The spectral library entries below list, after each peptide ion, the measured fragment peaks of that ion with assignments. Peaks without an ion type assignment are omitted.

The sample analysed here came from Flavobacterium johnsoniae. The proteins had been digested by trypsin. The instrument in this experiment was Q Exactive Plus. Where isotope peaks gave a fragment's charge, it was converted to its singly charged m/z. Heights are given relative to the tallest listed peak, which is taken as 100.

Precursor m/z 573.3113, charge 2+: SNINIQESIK
84.081 : 10 "imm K-NH3"
86.097 : 60 "imm L/I"
87.055 : 7 "imm N"
129.101 : 12 "y1-H2O"
130.086 : 9 "y1-NH3"
147.112 : 16 "y1"
173.128 : 51 "internal SI-CO"
174.086 : 13 "a2"
183.111 : 6 "internal SI-H2O"
185.056 : 7 "b2-NH3"
200.139 : 10 "internal NI-CO"
201.122 : 29 "internal SI"
202.081 : 100 "b2"
228.134 : 6 "internal NI"
242.150 : 6 "internal IQ"
287.170 : 4 "a3"
298.135 : 4 "b3-NH3"
347.227 : 8 "y3"
412.184 : 5 "b4-NH3"
429.210 : 5 "b4"
476.269 : 16 "y4"
525.261 : 4 "b5-NH3"
564.789 : 4 "precursor-NH3²⁺"
587.309 : 5 "y5-NH3"
604.330 : 19 "y5"
717.410 : 22 "y6"
831.456 : 60 "y7"
944.544 : 29 "y8"
Match probability: 0.99

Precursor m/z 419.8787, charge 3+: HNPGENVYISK
87.056 : 13 "imm N"
101.107 : 3 "imm K"
102.055 : 18 "imm E"
110.071 : 17 "imm H"
127.086 : 3 "internal PG-CO"
129.102 : 32 "y1-H2O"
130.086 : 13 "y1-NH3"
136.075 : 44 "imm Y"
147.112 : 25 "y1"
155.080 : 2 "internal PG"
173.128 : 5 "internal IS-CO"
201.123 : 6 "internal IS"
203.595 : 6 "b4²⁺"
212.102 : 2 "internal NP"
216.134 : 13 "y2-H2O"
224.113 : 3 "a2"
234.144 : 75 "y2"
235.082 : 6 "b2-NH3"
249.159 : 16 "internal YI-CO"
252.108 : 100 "b2"
263.138 : 5 "internal VY"
268.116 : 7 "b5²⁺"
277.154 : 7 "internal YI"
284.123 : 3 "internal PGE"
329.216 : 3 "y3-H2O"
331.153 : 3 "b3-H2O"
347.228 : 40 "y3"
364.186 : 2 "internal YIS"
377.181 : 7 "internal NVY"
389.155 : 3 "b4-NH3"
398.166 : 15 "internal NPGE"
406.182 : 39 "b4"
497.233 : 3 "internal PGENV"
507.230 : 2 "a5"
510.290 : 57 "y4"
535.224 : 29 "b5"
609.360 : 8 "y5"
631.257 : 2 "b6-H2O"
632.241 : 5 "b6-NH3"
649.266 : 48 "b6"
706.374 : 3 "y6-NH3"
723.405 : 6 "y6"
731.310 : 8 "b7-NH3"
748.331 : 7 "b7"
Match probability: 0.99

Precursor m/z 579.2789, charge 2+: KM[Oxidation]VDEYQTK
84.045 : 6 "imm E-H2O"
84.081 : 77 "imm K-NH3"
101.071 : 7 "imm Q"
101.108 : 7 "a1"
129.102 : 73 "y1-H2O"
130.087 : 11 "y1-NH3"
136.075 : 7 "imm Y"
147.113 : 18 "y1"
212.139 : 18 "b2-CH4SO"
230.150 : 5 "y2-H2O"
248.160 : 25 "y2"
259.111 : 5 "b2-NH3"
276.138 : 6 "b2"
358.210 : 3 "y3-H2O"
359.193 : 5 "y3-NH3"
376.220 : 8 "y3"
539.278 : 21 "y4"
570.273 : 6 "precursor-H2O²⁺"
619.279 : 12 "b5"
650.314 : 3 "y5-H2O"
668.321 : 13 "y5"
718.333 : 4 "b6-CH4SO"
765.328 : 2 "y6-H2O"
782.338 : 9 "b6"
783.348 : 24 "y6"
846.396 : 5 "b7-CH4SO"
882.417 : 41 "y7"
910.393 : 6 "b7"
965.453 : 34 "y8-CH4SO"
1011.427 : 3 "b8"
1029.448 : 20 "y8"
1157.551 : 100 "precursor"
Match probability: 0.99

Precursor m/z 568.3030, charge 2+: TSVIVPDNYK
84.081 : 3 "imm K-NH3"
86.097 : 21 "imm L/I"
87.056 : 1 "imm N"
129.102 : 6 "y1-H2O"
130.086 : 2 "y1-NH3"
136.076 : 4 "imm Y"
147.113 : 3 "y1"
159.113 : 3 "internal SV-CO"
161.092 : 12 "a2"
171.076 : 9 "b2-H2O"
185.165 : 15 "internal VI-CO"
187.108 : 2 "internal SV"
189.087 : 18 "b2"
213.087 : 1 "internal PD"
213.159 : 15 "internal VI"
270.144 : 41 "b3-H2O"
288.155 : 22 "b3"
300.190 : 3 "internal SVI"
310.175 : 3 "y2"
318.653 : 2 "y5²⁺"
327.130 : 9 "internal PDN"
373.244 : 4 "a4"
383.225 : 1 "b4-H2O"
401.240 : 7 "b4"
407.191 : 1 "y3-NH3"
424.219 : 13 "y3"
426.200 : 2 "internal VPDN"
490.192 : 7 "internal PDNY"
522.219 : 2 "y4-NH3"
539.244 : 2 "y4"
618.285 : 4 "y5-H2O"
619.275 : 7 "y5-NH3"
636.298 : 100 "y5"
717.348 : 2 "y6-H2O"
735.366 : 50 "y6"
848.448 : 30 "y7"
947.519 : 7 "y8"
Match probability: 0.99

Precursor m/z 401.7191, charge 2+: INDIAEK
84.045 : 3 "imm E-H2O"
84.081 : 8 "imm K-NH3"
86.097 : 100 "imm L/I"
102.055 : 2 "imm E"
129.103 : 9 "y1-H2O"
130.087 : 5 "y1-NH3"
147.113 : 13 "y1"
228.135 : 2 "b2"
276.157 : 2 "y2"
343.161 : 2 "b3"
347.193 : 5 "y3"
460.279 : 3 "y4"
575.305 : 5 "y5"
672.323 : 3 "y6-NH3"
689.346 : 12 "y6"
Match probability: 0.98